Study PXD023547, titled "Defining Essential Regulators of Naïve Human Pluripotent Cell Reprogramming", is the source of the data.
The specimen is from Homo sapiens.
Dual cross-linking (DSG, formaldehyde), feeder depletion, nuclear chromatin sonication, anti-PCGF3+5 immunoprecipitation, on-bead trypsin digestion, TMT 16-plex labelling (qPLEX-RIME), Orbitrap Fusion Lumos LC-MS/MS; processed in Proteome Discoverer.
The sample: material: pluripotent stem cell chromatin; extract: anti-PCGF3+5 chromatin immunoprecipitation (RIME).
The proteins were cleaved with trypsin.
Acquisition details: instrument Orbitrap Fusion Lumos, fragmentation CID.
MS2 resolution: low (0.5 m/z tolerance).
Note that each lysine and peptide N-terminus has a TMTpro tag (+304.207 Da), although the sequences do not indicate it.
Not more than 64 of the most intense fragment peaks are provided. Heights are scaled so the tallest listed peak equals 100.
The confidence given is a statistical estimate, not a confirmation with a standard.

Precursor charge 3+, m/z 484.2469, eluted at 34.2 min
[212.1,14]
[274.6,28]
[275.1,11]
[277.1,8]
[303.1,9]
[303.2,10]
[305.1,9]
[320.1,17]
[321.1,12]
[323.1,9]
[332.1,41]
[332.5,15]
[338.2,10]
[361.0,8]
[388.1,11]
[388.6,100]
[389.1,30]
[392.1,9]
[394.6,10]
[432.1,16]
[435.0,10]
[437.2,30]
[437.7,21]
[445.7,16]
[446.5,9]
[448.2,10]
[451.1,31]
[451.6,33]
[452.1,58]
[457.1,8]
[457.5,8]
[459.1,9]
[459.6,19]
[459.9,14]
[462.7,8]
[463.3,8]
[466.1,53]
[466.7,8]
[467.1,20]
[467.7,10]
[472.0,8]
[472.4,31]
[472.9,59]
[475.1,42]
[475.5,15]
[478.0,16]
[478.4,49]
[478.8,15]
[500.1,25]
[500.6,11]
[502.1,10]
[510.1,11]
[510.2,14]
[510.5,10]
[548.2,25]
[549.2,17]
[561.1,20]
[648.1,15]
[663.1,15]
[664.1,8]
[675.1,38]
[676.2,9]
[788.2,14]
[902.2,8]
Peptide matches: {"M(ox)PNLNEEQR": 0.99}
Mods: oxidation on M1
Chemical formula: C53[13C]7H100N16[15N]2O21S
Monoisotopic mass: 1449.7207 Da
Precursor error: -1.2 ppm
Backbone bonds with an ion: 7 of 8
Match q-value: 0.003
Protein: Immunoglobulin G-binding protein A (spa, P38507)
Observed mass: 1449.719 Da
Order not shown by the fragments: Q8-R9
Annotated peaks: y2 (303.2) | y5 2+ (338.2) | b4 2+ (388.6) | y6 2+ (394.6) | y3 (432.1) | b5 2+ (445.7) | y7 2+ (451.6) | b1 (452.1) | prec-H2O 3+ (478.4) | y8 2+ (500.1) | b6 2+ (510.2) | y4 (561.1) | y5 (675.1) | y5 isotope (676.2) | y6 (788.2) | y7 (902.2)